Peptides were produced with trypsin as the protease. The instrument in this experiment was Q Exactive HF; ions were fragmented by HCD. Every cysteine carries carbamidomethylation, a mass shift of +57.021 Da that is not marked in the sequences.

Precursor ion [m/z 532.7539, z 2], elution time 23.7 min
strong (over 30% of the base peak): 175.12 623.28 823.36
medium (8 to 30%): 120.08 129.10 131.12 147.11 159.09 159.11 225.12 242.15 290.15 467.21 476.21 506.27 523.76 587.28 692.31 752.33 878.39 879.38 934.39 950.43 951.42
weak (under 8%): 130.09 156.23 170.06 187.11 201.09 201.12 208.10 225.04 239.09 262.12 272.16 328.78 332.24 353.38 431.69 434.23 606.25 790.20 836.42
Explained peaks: y1 +R = 175.12, y2 +D = 290.15, y4 +GE = 476.21, y5 +F = 623.28, y6 +E = 752.33, y7 +A = 823.36, y8 +Q = 951.42, b2 +LQ = 242.15, y5-17 = 606.25, y8-17 = 934.39, y8-18^2 = 467.21, b2-17 = 225.12, internal AE = 201.09, imm F = 120.08
Sequences that fit:
- LQAEFGEDR (0.99)
Modifications: none | Chemical formula: C45H69N13O17 | Calculated mass: 1063.4934 Da | Backbone bonds with an ion: 7 of 8 | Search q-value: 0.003 | Observed mass: 1063.493 Da